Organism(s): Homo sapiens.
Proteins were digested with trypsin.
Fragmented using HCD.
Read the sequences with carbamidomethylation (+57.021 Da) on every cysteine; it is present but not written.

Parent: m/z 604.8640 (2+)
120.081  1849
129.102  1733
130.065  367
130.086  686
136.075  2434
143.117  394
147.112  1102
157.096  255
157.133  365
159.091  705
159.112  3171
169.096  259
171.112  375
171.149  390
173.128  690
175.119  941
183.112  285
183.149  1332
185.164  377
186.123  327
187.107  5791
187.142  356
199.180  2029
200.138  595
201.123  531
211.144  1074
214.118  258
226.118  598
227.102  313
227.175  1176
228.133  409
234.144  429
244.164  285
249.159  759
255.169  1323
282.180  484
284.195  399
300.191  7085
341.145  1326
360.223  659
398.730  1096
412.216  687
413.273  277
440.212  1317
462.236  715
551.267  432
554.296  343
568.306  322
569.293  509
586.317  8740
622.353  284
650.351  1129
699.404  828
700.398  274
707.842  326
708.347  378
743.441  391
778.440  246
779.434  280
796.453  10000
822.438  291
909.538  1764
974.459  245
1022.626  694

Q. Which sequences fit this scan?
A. SVILPLPQ[+0.9840]NVK, high, 95%

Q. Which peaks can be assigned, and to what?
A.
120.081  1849 unknown
129.102  1733 y1-H2O
130.065  367 unknown
130.086  686 y1-NH3
136.075  2434 unknown
143.117  394 unknown
147.112  1102 y1
157.096  255 unknown
157.133  365 unknown
159.091  705 unknown
159.112  3171 a2
169.096  259 b2-H2O
171.112  375 unknown
171.149  390 unknown
173.128  690 unknown
175.119  941 unknown
183.112  285 unknown
183.149  1332 internal LP-CO
185.164  377 unknown
186.123  327 internal NV-CO
187.107  5791 b2
187.142  356 unknown
199.180  2029 internal IL-CO
200.138  595 unknown
201.123  531 unknown
211.144  1074 internal LP
214.118  258 internal NV
226.118  598 unknown
227.102  313 internal PQ[+0.9840]
227.175  1176 internal IL
228.133  409 unknown
234.144  429 unknown
244.164  285 unknown
249.159  759 unknown
255.169  1323 unknown
282.180  484 b3-H2O
284.195  399 unknown
300.191  7085 b3
341.145  1326 internal PQ[+0.9840]N
360.223  659 y3
398.730  1096 y7^2
412.216  687 unknown
413.273  277 b4
440.212  1317 internal PQ[+0.9840]NV
462.236  715 unknown
551.267  432 unknown
554.296  343 unknown
568.306  322 unknown
569.293  509 y5-NH3
586.317  8740 y5
622.353  284 unknown
650.351  1129 internal PLPQ[+0.9840]NV
699.404  828 y6
700.398  274 unknown
707.842  326 unknown
708.347  378 unknown
743.441  391 unknown
778.440  246 unknown
779.434  280 y7-NH3
796.453  10000 y7
822.438  291 unknown
909.538  1764 y8
974.459  245 unknown
1022.626  694 y9

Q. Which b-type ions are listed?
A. b2, b3 and b4.